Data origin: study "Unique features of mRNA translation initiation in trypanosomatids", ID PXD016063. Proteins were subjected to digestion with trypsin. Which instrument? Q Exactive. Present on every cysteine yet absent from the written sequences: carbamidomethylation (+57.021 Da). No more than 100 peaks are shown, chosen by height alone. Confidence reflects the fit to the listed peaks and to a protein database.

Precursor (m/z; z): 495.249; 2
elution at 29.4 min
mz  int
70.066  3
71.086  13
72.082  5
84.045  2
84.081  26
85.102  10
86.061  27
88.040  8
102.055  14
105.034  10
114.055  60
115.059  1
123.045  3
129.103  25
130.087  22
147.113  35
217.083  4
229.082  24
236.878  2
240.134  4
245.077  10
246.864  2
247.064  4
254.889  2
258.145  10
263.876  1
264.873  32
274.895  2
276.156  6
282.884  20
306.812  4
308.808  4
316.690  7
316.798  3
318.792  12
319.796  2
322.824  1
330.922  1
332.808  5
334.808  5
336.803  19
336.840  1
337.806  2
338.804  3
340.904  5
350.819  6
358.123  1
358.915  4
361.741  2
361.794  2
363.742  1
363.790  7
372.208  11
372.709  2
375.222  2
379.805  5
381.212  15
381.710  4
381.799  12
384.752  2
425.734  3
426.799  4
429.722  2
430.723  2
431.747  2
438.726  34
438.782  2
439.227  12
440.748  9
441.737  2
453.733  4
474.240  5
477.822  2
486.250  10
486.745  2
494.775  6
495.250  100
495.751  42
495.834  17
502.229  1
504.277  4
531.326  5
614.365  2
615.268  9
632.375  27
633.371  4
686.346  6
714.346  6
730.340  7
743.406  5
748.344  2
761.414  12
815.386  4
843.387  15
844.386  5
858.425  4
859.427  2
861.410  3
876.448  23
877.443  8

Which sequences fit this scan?
[+42.0106]-ADETRVEK
Reliability: confident, 99%
Next best: none in contention

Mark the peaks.
imm(V) (72.08), imm(E-H2O) (84.05), imm(K-NH3) (84.08), a1 (86.06), imm(D) (88.04), imm(E) (102.06), b1 (114.06), b1 isotope (115.06), y1-H2O (129.10), y1-NH3 (130.09), y1 (147.11), DE-CO internal (217.08), b2 (229.08), DE internal (245.08), y2-H2O (258.15), y2 (276.16), y5 2+ (316.69), b3 (358.12), y6-H2O 2+ (372.21), y6-H2O 2+ isotope (372.71), y3 (375.22), y6 2+ (381.21), y6 2+ isotope (381.71), y7-H2O 2+ (429.72), y7 2+ (438.73), y7 2+ isotope (439.23), precursor 2+ (495.25), precursor 2+ isotope (495.75), DETR internal (502.23), y4 (531.33), y5-H2O (614.37), y5 (632.38), a6 (686.35), b6 (714.35), y6-H2O (743.41), y6 (761.41), a7 (815.39), b7 (843.39), b7 isotope (844.39), y7-H2O (858.43), y7-H2O isotope (859.43), y7 (876.45), y7 isotope (877.44)

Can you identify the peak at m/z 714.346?
The peak at m/z 714.346 belongs to b6, i.e. the first 6 residues (ADETRV), charge 1+.

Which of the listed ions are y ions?
y1, y2, y3, y4, y5, y6 and y7.

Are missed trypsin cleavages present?
1: after R5.

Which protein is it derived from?
40S ribosomal protein S12 (Tc00.1047053508551.20, Q4CQG0, Trypanosoma cruzi), residues 2 to 9 (not unique: other genes encoding it, 1).